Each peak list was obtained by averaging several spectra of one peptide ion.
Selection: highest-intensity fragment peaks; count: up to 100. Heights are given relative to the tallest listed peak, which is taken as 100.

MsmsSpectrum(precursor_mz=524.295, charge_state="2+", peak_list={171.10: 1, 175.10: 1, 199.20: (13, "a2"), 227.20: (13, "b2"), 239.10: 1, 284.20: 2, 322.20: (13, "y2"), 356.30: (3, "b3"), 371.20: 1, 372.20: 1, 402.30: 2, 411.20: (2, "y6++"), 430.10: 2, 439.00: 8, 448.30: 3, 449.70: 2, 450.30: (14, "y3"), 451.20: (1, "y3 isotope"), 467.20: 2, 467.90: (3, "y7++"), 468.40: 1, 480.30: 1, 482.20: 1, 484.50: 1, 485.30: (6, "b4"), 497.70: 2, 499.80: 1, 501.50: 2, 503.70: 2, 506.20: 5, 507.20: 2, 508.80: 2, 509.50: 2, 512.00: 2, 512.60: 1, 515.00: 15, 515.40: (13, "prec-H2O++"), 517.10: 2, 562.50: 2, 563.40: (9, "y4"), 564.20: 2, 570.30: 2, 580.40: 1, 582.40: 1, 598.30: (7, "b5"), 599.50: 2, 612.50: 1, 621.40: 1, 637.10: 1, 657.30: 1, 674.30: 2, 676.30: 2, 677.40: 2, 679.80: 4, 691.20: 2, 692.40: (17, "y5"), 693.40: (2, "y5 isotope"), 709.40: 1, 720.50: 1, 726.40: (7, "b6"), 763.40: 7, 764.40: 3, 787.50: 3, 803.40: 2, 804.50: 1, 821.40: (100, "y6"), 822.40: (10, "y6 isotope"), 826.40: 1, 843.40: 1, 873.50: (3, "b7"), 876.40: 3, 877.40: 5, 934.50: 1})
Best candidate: LIEELQFR - secure
Elemental formula: C48H78N12O14
Monoisotopic mass: 1046.5760 Da
Matched intensity: 66%
Protein match: Uncharacterized N-acetyltransferase C9.02c (SPAC9.02c, Q9UT25)
Position in protein: 107-114
Taxon: Schizosaccharomyces pombe
Order taken from the database: none

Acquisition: This sample is of Schizosaccharomyces pombe origin. Tandem mass spectra were obtained by CID. Fragments were measured at unit resolution, so match them within 0.5 m/z.